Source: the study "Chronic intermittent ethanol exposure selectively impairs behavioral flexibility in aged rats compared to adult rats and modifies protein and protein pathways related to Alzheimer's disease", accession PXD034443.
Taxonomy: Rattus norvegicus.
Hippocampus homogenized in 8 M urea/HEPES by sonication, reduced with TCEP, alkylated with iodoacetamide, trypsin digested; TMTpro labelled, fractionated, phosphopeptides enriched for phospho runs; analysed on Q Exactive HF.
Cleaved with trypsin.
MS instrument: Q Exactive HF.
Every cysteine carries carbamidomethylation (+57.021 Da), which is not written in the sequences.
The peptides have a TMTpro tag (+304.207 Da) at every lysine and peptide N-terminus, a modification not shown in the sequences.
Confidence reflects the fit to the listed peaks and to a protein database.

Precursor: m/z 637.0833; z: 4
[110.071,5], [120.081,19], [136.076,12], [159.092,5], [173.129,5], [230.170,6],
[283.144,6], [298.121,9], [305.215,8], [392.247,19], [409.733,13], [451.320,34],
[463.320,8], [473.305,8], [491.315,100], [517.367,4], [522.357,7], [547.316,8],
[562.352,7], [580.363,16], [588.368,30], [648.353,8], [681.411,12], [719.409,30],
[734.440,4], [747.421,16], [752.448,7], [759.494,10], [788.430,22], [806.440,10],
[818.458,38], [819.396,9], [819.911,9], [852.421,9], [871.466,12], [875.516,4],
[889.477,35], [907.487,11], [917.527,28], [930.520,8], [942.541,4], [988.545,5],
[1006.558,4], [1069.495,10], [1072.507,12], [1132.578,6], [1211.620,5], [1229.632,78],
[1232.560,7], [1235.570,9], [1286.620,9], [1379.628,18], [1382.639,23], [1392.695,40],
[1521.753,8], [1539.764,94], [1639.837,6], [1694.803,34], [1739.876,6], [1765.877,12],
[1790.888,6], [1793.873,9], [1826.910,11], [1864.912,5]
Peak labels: [(451.320, "y1"), (580.363, "y2"), (681.411, "y3"), (752.448, "y4"), (1132.578, "y8"), (1229.632, "y9"), (1392.695, "y10"), (1539.764, "y11"), (1739.876, "y13"), (1826.910, "y14"), (392.247, "b1"), (491.315, "b2"), (588.368, "b3"), (719.409, "b4"), (806.440, "b5"), (907.487, "b6"), (1006.558, "b7"), (1694.803, "b13"), (1793.873, "b14"), (1864.912, "b15"), (562.352, "y2-H2O"), (734.440, "y4-H2O"), (1211.620, "y9-H2O"), (1521.753, "y11-H2O"), (473.305, "b2-H2O"), (788.430, "b5-H2O"), (889.477, "b6-H2O"), (988.545, "b7-H2O"), (463.320, "a2"), (1765.877, "a14"), (120.081, "imm. F"), (136.076, "imm. Y"), (305.215, "cleaved tag")]
Peptide: SVPMSTVFYPSDGVATEK with a sodium ion in place of a proton (+21.982 Da) (unlocalised)
Assignment confidence: good
Alternative assignments: none found
From protein: Transketolase (Tkt, P50137)
Protein positions: 439-456
Organism: Rattus norvegicus
Precursor neutral mass: 2544.304 Da